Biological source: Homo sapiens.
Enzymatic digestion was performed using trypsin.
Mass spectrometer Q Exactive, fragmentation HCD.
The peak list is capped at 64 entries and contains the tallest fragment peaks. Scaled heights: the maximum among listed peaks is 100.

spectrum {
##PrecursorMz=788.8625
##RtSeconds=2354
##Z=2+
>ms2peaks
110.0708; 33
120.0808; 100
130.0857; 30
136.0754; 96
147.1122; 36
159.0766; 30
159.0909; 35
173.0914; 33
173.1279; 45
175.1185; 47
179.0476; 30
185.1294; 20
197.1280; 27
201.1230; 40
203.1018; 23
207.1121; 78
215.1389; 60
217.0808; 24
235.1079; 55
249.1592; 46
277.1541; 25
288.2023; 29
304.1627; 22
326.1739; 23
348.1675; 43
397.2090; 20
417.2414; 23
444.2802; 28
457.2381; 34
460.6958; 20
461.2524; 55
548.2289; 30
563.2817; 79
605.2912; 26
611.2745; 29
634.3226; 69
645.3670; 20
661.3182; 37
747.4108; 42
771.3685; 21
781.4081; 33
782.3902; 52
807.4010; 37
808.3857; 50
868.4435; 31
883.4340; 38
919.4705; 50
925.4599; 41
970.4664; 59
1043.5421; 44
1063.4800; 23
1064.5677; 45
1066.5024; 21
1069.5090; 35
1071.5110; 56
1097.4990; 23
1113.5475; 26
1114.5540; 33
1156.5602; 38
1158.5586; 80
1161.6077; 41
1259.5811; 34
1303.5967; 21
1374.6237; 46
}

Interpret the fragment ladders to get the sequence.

The precursor is at m/z 788.8625, its charge is 2+, and its neutral mass is 1575.710 Da.

y ions, from the C-terminus, starting at water plus a proton (19.018):
y1 175.1185: +156.1007 = R
y2 288.2023: +113.0838 = L/I
y3 417.2414: +129.0391 = E
y(n) 782.3902: +365.1488 = a gap (residues unknown)
y(n) 883.4340: +101.0438 = T
y(n) 970.4664: +87.0324 = S
y(n) 1071.5110: +101.0446 = T
y(n) 1158.5586: +87.0476 = S
y(n) 1374.6237: +216.0651 = possibly D + T, or E + S (order not shown)
Last y ion to whole peptide (MH+): 202.09 = possibly A + M, or T + T (order not shown)

So far the sequence reads [202.09][216.0651]STST[365.1488]ELR, with masses in place of the unread parts. L stands for leucine or isoleucine, which have the same mass.

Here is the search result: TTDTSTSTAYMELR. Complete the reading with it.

202.09: TT, 202.095 by calculation
216.0651: DT, 216.075 by calculation
365.1488: AYM, 365.141 by calculation
The whole peptide comes to 1575.709 Da, against 1575.710 measured.

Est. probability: 99%
Fragment ions: {"136.08": "Imm-Y", "175.12": "y1", "203.10": "b2", "288.20": "y2", "417.24": "y3", "782.39": "y6", "883.43": "y7", "970.47": "y8", "1071.51": "y9", "1158.56": "y10", "1259.58": "y11", "1374.62": "y12"}